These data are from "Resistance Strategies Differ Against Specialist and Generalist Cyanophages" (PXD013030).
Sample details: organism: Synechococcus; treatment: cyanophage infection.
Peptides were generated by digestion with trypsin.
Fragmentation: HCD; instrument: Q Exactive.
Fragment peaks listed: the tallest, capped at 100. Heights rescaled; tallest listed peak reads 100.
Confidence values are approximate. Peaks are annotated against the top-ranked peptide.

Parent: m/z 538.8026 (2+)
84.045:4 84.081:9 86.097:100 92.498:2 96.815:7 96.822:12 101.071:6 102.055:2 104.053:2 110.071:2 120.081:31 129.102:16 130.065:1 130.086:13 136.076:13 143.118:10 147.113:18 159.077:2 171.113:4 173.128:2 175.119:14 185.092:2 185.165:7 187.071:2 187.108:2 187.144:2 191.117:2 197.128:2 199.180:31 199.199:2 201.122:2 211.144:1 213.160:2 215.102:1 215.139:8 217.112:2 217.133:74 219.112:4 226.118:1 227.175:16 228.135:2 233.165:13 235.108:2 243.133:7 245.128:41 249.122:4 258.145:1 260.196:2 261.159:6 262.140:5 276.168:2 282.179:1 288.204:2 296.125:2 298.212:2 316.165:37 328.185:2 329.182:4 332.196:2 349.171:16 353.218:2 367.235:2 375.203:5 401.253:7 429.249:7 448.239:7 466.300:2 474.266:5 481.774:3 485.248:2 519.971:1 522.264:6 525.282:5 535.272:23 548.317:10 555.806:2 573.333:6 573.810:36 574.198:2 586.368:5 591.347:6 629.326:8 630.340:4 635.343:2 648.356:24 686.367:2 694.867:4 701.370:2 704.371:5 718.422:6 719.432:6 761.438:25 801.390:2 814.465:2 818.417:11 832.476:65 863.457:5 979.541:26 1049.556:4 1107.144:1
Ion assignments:
147.11  y1
262.14  y2
349.17  y3
448.24  y4
535.27  y5
648.36  y6
761.44  y7
832.48  y8
979.54  y9
245.13  b2
316.17  b3
429.25  b4
129.10  y1-H2O
130.09  y1-NH3
630.34  y6-H2O
814.47  y8-H2O
217.13  a2
401.25  a4
173.13  int LS-CO
187.11  int SV
191.12  int FA-CO
199.18  int LL-CO
201.12  int LS
219.11  int FA
227.18  int LL
298.21  int ALL
332.20  int FAL
84.08  immonium K-NH3
86.10  immonium L/I
120.08  immonium F
Candidates:
  PFALLSVSDK, confident, 99%
Formula: C50H81N11O15; Cleavages seen: 9 of 9; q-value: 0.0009; Observed mass: 1075.591 Da; Order not shown by the fragments: none